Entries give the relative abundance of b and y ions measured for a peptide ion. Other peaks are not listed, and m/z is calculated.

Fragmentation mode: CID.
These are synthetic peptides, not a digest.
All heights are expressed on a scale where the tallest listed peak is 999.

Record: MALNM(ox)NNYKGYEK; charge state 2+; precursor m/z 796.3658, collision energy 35
276.155 <60> y2
316.169 <50> b3
430.212 <40> b4
439.219 <90> y3
496.240 <500> y4
577.247 <40> b5
581.763 <80> y9²⁺
624.335 <190> y5
638.785 <450> y10²⁺
658.792 <10> b11²⁺
691.290 <60> b6
695.327 <739> y11²⁺
723.313 <70> b12²⁺
730.846 <240> y12²⁺
787.398 <999> y6
805.333 <30> b7
901.441 <90> y7
968.396 <70> b8
1015.484 <240> y8
1096.491 <110> b9
1153.513 <50> b10
1162.520 <140> y9
1276.563 <150> y10
1316.576 <160> b11
1389.647 <20> y11
1445.619 <130> b12

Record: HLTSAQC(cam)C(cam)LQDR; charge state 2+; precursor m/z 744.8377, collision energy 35
251.150 <368> b2
290.146 <115> y2
352.198 <46> b3
418.204 <46> y3
439.230 <11> b4
510.267 <57> b5
531.289 <46> y4
569.242 <23> y9²⁺
638.326 <80> b6
676.308 <80> y11²⁺
691.319 <80> y5
798.356 <34> b7
851.350 <172> y6
958.387 <23> b8
979.408 <184> y7
1050.446 <103> y8
1071.471 <46> b9
1137.478 <299> y9
1199.530 <34> b10
1238.525 <999> y10
1314.557 <103> b11
1351.609 <80> y11

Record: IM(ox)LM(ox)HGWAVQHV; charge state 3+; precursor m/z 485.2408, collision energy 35
255.145 <138> y2
261.127 <155> b2
329.656 <103> b5²⁺
358.167 <86> b6²⁺
370.198 <52> y6²⁺
374.211 <34> b3
383.204 <121> y3
398.709 <86> y7²⁺
451.207 <172> b7²⁺
467.238 <465> y8²⁺
521.246 <17> b4
536.259 <69> b9²⁺
540.756 <190> y9²⁺
553.309 <362> y5
597.298 <999> y10²⁺
600.289 <138> b10²⁺
658.305 <86> b5
668.818 <103> b11²⁺
670.816 <568> y11²⁺
715.327 <17> b6
739.389 <69> y6
796.410 <121> y7
933.469 <52> y8

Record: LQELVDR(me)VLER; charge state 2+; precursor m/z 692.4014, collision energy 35
242.150 <180> b2
304.162 <60> y2
343.719 <939> y5²⁺
371.193 <240> b3
401.233 <60> y6²⁺
417.246 <140> y3
434.748 <10> b7²⁺
450.767 <40> y7²⁺
484.277 <150> b4
507.309 <719> y8²⁺
516.314 <240> y4
540.824 <30> b9²⁺
571.830 <120> y9²⁺
583.345 <80> b5
605.346 <50> b10²⁺
635.859 <180> y10²⁺
686.431 <240> y5
698.372 <30> b6
801.458 <20> y6
868.489 <100> b7
967.557 <130> b8
1080.641 <230> b9
1142.653 <20> y9
1209.684 <999> b10

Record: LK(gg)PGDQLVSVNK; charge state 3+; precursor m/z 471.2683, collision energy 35
147.113 <30> y1
227.145 <10> b3²⁺
261.156 <40> y2
273.666 <90> y5²⁺
313.169 <20> b5²⁺
330.208 <100> y6²⁺
356.229 <260> b2
360.224 <110> y3
377.198 <270> b6²⁺
394.237 <60> y7²⁺
433.740 <999> b7²⁺
447.256 <589> y4
451.751 <539> y8²⁺
453.282 <200> b3
483.274 <200> b8²⁺
510.303 <10> b4
526.790 <90> b9²⁺
528.788 <509> y10²⁺
546.325 <879> y5
576.325 <60> b10²⁺
625.330 <70> b5
633.346 <70> b11²⁺
649.857 <210> y11²⁺
659.409 <190> y6
753.389 <170> b6
866.473 <90> b7

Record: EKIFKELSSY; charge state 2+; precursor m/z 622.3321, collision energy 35
182.081 <40> y1
258.145 <70> b2
269.113 <150> y2
356.145 <100> y3
363.687 <20> y6²⁺
371.229 <260> b3
388.221 <20> b6²⁺
437.221 <10> y7²⁺
444.763 <30> b7²⁺
469.229 <50> y4
488.279 <50> b8²⁺
493.763 <50> y8²⁺
518.297 <140> b4
531.795 <150> b9²⁺
557.811 <200> y9²⁺
598.272 <130> y5
646.392 <110> b5
726.367 <999> y6
775.435 <130> b6
873.435 <649> y7
888.519 <170> b7
975.551 <150> b8
986.519 <649> y8
1062.583 <60> b9

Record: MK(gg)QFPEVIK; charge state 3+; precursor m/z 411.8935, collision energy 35
147.113 <40> y1
187.596 <10> b2²⁺
244.658 <10> y4²⁺
251.626 <50> b3²⁺
260.197 <40> y2
293.184 <869> y5²⁺
325.160 <500> b4²⁺
359.265 <150> y3
366.718 <120> y6²⁺
374.186 <290> b2
430.747 <80> y7²⁺
438.208 <60> b6²⁺
487.742 <50> b7²⁺
488.308 <190> y4
502.244 <130> b3
544.284 <60> b8²⁺
551.816 <80> y8²⁺
585.361 <999> y5
649.313 <270> b4
732.429 <50> y6

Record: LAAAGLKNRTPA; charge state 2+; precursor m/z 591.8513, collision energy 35
185.128 <70> b2
187.108 <110> y2
256.166 <120> b3
288.155 <40> y3
313.205 <60> b7²⁺
327.203 <50> b4
343.701 <30> y6²⁺
384.224 <130> b5
400.243 <20> y7²⁺
428.754 <160> y8²⁺
444.257 <80> y4
448.277 <150> b9²⁺
464.272 <420> y9²⁺
497.308 <110> b6
498.801 <460> b10²⁺
499.791 <999> y10²⁺
535.309 <380> y11²⁺
547.327 <130> b11²⁺
558.299 <480> y5
625.403 <30> b7
686.394 <500> y6
739.446 <40> b8
799.478 <150> y7
856.500 <480> y8
895.547 <80> b9
927.537 <150> y9
996.595 <260> b10
998.574 <120> y10

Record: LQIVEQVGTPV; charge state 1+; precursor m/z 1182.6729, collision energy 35
583.345 <10> b5
600.335 <20> y6
711.404 <70> b6
810.472 <190> b7
867.493 <40> b8
968.541 <999> b9
1065.594 <30> b10

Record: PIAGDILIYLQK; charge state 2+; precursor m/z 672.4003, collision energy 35
211.144 <80> b2
275.171 <30> y2
282.181 <90> b3
339.203 <40> b4
388.255 <60> y3
389.247 <10> y6²⁺
445.789 <50> y7²⁺
454.230 <210> b5
503.303 <30> y8²⁺
531.813 <30> y9²⁺
551.319 <430> y4
567.314 <170> b6
623.874 <80> y11²⁺
664.403 <250> y5
680.398 <50> b7
777.487 <280> y6
793.482 <240> b8
890.571 <230> y7
956.545 <100> b9
1005.598 <70> y8
1062.619 <270> y9
1069.629 <40> b10
1133.656 <999> y10
1197.688 <160> b11
1246.741 <40> y11